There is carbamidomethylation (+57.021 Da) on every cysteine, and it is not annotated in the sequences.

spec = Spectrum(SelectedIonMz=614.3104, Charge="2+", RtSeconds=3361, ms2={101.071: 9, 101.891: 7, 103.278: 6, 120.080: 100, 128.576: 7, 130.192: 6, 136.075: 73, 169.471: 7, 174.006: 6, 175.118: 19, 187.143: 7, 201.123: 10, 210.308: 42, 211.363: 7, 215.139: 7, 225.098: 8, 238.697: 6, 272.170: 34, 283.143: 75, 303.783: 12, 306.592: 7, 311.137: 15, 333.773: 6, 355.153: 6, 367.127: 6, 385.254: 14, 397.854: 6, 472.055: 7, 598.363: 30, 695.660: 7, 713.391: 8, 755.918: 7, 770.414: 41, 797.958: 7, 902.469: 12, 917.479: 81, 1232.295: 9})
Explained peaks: 175.118 -> y1 +R, 272.170 -> y2 +P, 385.254 -> y3 +I, 598.363 -> y5 +NV, 713.391 -> y6 +D, 770.414 -> y7 +G, 917.479 -> y8 +F, 311.137 -> b2 +FY, 283.143 -> a2, 120.080 -> immonium F, 136.075 -> immonium Y
Match: FYFGDNVIPR (prob. 99%)
PTMs: none; Molecular formula: C59H82N14O15; Calculated mass: 1226.6084 Da; Mass error: -1.8 ppm; Cleavages seen: 7 of 9; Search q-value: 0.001; From protein: Ribose-phosphate pyrophosphokinase 4-like (LOC116308110, A0A6P8J9A0); Position in protein: 176-185

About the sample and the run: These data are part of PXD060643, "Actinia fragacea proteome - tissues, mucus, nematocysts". The analysed material came from Actinia fragacea. The peptides result from digestion with trypsin. Acquisition details: instrument Q Exactive HF, fragmentation HCD.